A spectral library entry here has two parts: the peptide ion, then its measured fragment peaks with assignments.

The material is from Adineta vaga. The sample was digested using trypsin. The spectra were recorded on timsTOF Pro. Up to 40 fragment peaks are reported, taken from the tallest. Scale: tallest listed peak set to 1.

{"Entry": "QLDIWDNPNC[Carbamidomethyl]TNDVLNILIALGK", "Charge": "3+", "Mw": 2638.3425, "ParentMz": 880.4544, "Mz": [317.219,357.177,388.256,425.238,470.264,501.342,526.237,614.425,639.316,656.340,702.252,727.511,753.359,771.369,839.399,841.549,857.419,868.392,877.979,885.411,954.640,964.612,1053.700,1096.506,1238.514,1282.779,1551.619,1568.640,1569.645,1586.647,1586.662,1685.718,1737.924,1851.960,1868.983,2025.933,2139.020,2170.098,4217.838,5000.000], "abundance": [0.111,0.301,0.348,0.150,0.361,0.331,0.112,0.587,0.278,0.344,0.364,0.454,0.111,0.534,0.114,1.000,0.161,0.318,0.536,0.710,0.880,0.183,0.252,0.136,0.153,0.131,0.110,0.216,0.229,0.183,0.165,0.139,0.181,0.113,0.209,0.283,0.135,0.287,0.111,0.416], "annotation": ["y3","b3","y4","","b4","y5","","y6","b5-NH3","b5","int(PNC[Carbamidomethyl]TND)","y7","b6-H2O","b6","","y8","a7","b7-NH3","y16²⁺","b7","y9","","y10","b9","b10-H2O","y12","","b13-H2O","b13-NH3","b13","","b14","y16-NH3","y17-NH3","y17","b17","b18","y19","",""]}
Certainty: confident

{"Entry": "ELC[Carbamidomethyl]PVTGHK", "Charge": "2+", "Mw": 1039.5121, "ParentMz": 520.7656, "Mz": [248.163,273.136,284.103,284.169,301.116,301.130,341.193,357.157,385.154,392.213,442.242,448.197,464.266,479.247,492.256,510.274,541.310,563.224,576.259,594.273,620.354,631.246,638.362,701.271,714.285,719.282,723.331,732.304,741.342,779.375,780.368,794.319,798.395,878.402,1006.430,1021.509,1023.445,1041.464,1042.563,1624.853], "abundance": [0.032,0.100,0.126,0.058,0.047,0.232,0.064,0.046,0.069,0.034,0.126,0.057,0.057,0.107,0.061,0.049,0.058,0.043,0.051,0.209,0.106,0.065,0.856,0.035,0.032,0.032,0.085,0.035,1.000,0.042,0.049,0.050,0.353,0.644,0.069,0.045,0.057,0.313,0.045,0.032], "annotation": ["","","","y2","","","y3","int(C[Carbamidomethyl]PV)","b3-H2O","","y4","","","","int(PVTGH)","","y5","","","","y6-H2O","","y6","","","","","","","","","","y7","","","","","","",""]}
Certainty: confident

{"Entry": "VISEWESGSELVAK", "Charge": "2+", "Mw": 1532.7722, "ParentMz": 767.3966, "Mz": [371.191,405.109,411.223,429.235,490.199,518.191,532.205,562.282,601.228,619.236,646.378,675.369,703.390,703.401,744.357,758.392,758.888,790.431,804.409,861.370,875.441,917.493,919.474,985.586,994.483,1004.500,1018.543,1065.527,1105.557,1234.600,1246.650,1321.631,1434.712,1532.774,1534.736,1537.698,3829.973,4554.123,4595.981,5000.000], "abundance": [0.152,0.540,0.161,0.147,0.193,0.216,0.192,0.220,0.235,0.175,0.166,0.256,0.149,0.348,0.221,0.159,0.241,0.912,0.704,0.144,0.228,0.391,0.632,0.151,0.211,0.193,0.933,0.185,0.896,0.225,0.269,0.737,0.176,0.483,0.805,0.178,0.150,0.172,0.227,1.000], "annotation": ["","","b4-H2O","b4","","","int(SEWE)","","","","y6","","","y7","b6","precursor-H2O²⁺","precursor-NH3²⁺","y8","","","","","y9","","","","","","y10","y11","","y12","y13","","","","","","",""]}
Certainty: confident

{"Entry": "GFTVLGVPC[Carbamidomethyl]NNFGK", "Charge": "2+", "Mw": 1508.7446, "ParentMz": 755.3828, "Mz": [288.136,306.145,359.211,387.201,405.214,474.273,490.303,500.286,518.298,527.310,557.309,575.324,579.291,611.317,628.373,633.250,641.305,646.390,656.378,674.390,739.322,769.368,819.346,836.338,836.373,882.449,888.472,935.443,992.461,1105.547,1199.647,1199.676,1354.694,1363.678,1410.755,1491.751,1509.829,1510.745,1511.633,5000.000], "abundance": [0.045,0.080,0.087,0.124,0.071,0.047,0.059,0.065,0.095,0.049,0.083,0.066,0.058,0.061,0.067,0.058,0.041,0.091,0.102,0.084,0.062,0.150,0.094,0.042,1.000,0.118,0.050,0.152,0.491,0.223,0.063,0.073,0.041,0.132,0.058,0.043,0.254,0.221,0.079,0.086], "annotation": ["b3-H2O","b3","","b4-H2O","b4","","a5","b5-H2O","b5","","b6-H2O","b6","y5","","","int(PC[Carbamidomethyl]NNF)","","a7","b7-H2O","b7","y6","","y7-NH3","","y7","","","y8","y9","y10","","","","","","","","","",""]}
Certainty: confident

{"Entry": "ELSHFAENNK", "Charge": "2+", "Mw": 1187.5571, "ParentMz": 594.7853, "Mz": [430.211,449.214,467.226,509.272,572.251,575.283,584.243,584.322,585.345,585.782,637.332,646.324,660.374,667.323,717.359,722.350,748.368,766.377,774.383,796.365,800.327,814.375,859.406,859.409,861.414,910.410,928.411,931.472,937.442,946.441,976.442,1024.469,1043.441,1059.525,1154.522,1171.552,1187.566,1442.843,2376.005,3560.505], "abundance": [0.064,0.096,0.071,0.138,0.051,0.068,0.065,0.121,0.043,0.161,0.090,0.167,0.083,0.047,0.110,0.183,0.055,0.079,0.104,0.055,0.054,0.101,0.105,0.118,0.130,0.068,0.108,0.099,0.260,0.149,0.180,0.238,0.060,0.104,0.060,0.329,1.000,0.079,0.061,0.091], "annotation": ["y7²⁺","b4-H2O","b4","","","y5","","","","precursor-H2O²⁺","","","","b6-H2O","","y6","","","","b7-H2O","","b7","y7","","","b8-H2O","b8","","","y8","","","","y9","","","","","",""]}
Certainty: confident